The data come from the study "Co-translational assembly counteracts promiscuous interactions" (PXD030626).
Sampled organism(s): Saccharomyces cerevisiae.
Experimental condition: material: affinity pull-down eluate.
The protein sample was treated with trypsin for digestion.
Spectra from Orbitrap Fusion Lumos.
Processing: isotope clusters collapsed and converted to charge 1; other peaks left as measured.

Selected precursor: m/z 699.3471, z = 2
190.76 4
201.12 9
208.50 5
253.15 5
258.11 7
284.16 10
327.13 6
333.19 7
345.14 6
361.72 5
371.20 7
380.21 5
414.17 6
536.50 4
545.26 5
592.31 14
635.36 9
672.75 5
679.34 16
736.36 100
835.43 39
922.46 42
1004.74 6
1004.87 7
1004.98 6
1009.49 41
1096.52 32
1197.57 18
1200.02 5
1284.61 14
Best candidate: ISTSSSVGSSTAASR (confident)
Precursor error: +0.2 ppm
Protein: Arf guanine nucleotide exchange factor SYT1 (SYT1, Q06836)
Position in protein: 206-220
Protein's organism: Saccharomyces cerevisiae
Residues the ladder does not order: S10-A12, A13-R15
Annotated peaks:
  201.12 b2
  284.16 b3-H2O
  333.19 y3
  371.20 b4-H2O
  545.26 b6-H2O
  592.31 y6
  679.34 y7
  736.36 y8
  835.43 y9
  922.46 y10
  1009.49 y11
  1096.52 y12
  1197.57 y13
  1284.61 y14